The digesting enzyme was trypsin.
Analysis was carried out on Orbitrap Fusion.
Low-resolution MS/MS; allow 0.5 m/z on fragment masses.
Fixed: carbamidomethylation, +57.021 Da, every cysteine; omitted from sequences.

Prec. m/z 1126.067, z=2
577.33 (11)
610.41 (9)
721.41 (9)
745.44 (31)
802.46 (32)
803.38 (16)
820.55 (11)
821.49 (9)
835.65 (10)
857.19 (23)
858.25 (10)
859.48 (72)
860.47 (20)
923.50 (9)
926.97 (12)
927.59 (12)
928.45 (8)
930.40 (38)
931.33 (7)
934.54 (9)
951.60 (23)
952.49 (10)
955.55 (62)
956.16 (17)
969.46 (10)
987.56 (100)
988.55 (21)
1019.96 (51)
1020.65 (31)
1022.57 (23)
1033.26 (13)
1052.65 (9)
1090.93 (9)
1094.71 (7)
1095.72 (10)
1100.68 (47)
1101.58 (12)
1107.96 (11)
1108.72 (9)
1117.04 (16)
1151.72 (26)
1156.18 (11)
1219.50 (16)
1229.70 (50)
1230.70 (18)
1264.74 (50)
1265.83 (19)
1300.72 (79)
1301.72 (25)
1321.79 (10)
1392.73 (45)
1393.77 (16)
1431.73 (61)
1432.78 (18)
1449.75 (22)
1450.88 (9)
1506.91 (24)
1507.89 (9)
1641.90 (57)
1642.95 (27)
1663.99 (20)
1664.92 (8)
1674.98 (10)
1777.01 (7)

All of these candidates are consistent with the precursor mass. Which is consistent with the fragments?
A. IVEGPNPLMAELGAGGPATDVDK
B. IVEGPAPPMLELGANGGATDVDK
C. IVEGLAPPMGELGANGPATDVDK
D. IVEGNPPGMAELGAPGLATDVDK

Answer: A
Matching b and y ions: 26 for A, 6 for B, 12 for C and 11 for D.

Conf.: almost certain
Peak identities: y5 (577.33); y7 (745.44); y8 (802.46); y9 (859.48); y10 (930.40); y11 (987.56); y12 (1100.68); y13 (1229.70); y14 (1300.72); y15 (1431.73); y17 (1641.90); y19^2+ (926.97); y20^2+ (955.55); y21^2+ (1019.96); b6 (610.41); b8 (820.55); b9 (951.60); b10 (1022.57); b11 (1151.72); b12 (1264.74); b13 (1321.79); b14 (1392.73); b15 (1449.75); b16 (1506.91); b18 (1674.98); b9-NH3 (934.54); a9 (923.50); precursor-H2O^2+ (1117.04); y8 isotope (803.38); y9 isotope (860.47); y10 isotope (931.33); b9 isotope (952.49); y11 isotope (988.55); y12 isotope (1101.58); y13 isotope (1230.70); b12 isotope (1265.83); y14 isotope (1301.72); b14 isotope (1393.77); b15 isotope (1450.88); b16 isotope (1507.89); y17 isotope (1642.95)